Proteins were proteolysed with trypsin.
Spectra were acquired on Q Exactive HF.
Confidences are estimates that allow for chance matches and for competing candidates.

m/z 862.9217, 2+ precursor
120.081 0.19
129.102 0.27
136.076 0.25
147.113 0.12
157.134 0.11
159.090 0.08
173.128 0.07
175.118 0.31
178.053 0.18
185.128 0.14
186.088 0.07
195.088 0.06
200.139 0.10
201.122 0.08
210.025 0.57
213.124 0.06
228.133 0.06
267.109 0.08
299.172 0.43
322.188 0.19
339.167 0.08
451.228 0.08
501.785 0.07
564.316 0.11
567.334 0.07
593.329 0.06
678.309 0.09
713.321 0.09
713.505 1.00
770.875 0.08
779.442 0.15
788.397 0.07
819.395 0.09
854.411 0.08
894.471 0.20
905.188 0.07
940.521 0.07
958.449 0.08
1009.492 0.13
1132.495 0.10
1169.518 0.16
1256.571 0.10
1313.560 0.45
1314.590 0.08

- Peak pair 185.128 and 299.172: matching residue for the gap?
  The gap amounts to 114.044; the matching residue is asparagine (N) at residue mass 114.043.

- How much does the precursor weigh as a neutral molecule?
  1723.829 Da, the result of (m/z minus 1.00728) times 2.

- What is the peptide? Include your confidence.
  IANLGSC(cam)N(deam)DSKLEFR [confident]

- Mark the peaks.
  120.081 Imm-F | 157.134 a2 | 175.118 y1 | 185.128 b2 | 186.088 int. AN | 200.139 int. NL-CO | 228.133 int. NL | 299.172 b3 | 322.188 y2 | 451.228 y3 | 564.316 y4 | 779.442 y6 | 854.411 prec-NH3^2 | 894.471 y7 | 1009.492 y8 | 1169.518 y9 | 1256.571 y10 | 1313.560 y11

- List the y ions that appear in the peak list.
  y1, y2, y3, y4, y6, y7, y8, y9, y10 and y11.

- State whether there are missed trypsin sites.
  1, after K11.